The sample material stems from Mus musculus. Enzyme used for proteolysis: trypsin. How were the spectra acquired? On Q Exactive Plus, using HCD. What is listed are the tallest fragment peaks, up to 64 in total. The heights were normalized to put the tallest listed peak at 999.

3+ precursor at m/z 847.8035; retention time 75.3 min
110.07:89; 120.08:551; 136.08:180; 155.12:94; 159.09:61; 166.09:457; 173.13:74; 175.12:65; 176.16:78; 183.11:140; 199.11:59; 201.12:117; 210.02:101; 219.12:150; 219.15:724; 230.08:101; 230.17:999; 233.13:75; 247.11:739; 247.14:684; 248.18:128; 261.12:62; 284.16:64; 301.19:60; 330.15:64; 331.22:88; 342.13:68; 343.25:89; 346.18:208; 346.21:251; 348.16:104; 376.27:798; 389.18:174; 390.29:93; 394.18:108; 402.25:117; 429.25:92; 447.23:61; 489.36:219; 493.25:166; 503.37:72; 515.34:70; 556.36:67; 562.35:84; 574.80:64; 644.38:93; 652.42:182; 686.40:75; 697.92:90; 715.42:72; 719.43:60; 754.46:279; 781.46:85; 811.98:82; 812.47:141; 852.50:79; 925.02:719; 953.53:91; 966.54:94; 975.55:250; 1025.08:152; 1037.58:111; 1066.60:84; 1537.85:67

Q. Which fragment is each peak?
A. tag ion 230.17, y1 376.27, int VM[Oxidation] 247.11, a2 219.15, y12^2+ 925.02, b2 247.14, F immonium 120.08, y9^2+ 754.46, b3 346.21, y13^2+ 975.55, y2 489.36, int VVM[Oxidation] 346.18, y3 652.42, Y immonium 136.08, b4 493.25, y14^2+ 1025.08, int VM[Oxidation]-28 219.12, int PEDLK[TMT6plex] 812.47, int VT-18 183.11, int VT 201.12, y7 1037.58, int M[Oxidation]VT 348.16, y6 966.54, b4-64 429.25, y8^2+ 697.92, y4 781.46, y10^2+ 811.98, y5 852.50, int VT-28 173.13, int EDLK[TMT6plex] 715.42, int PED 342.13, int M[Oxidation]VT-18 330.15, int VM[Oxidation]VT 447.23, int TP 199.11

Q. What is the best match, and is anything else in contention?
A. FVVM[Oxidation]VTPEDLK[TMT6plex]ANAEYIK[TMT6plex]
P(correct): 99%

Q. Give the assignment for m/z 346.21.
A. The peak at m/z 346.21 is assigned to b3, which represents the first 3 residues (FVV), charge 1+.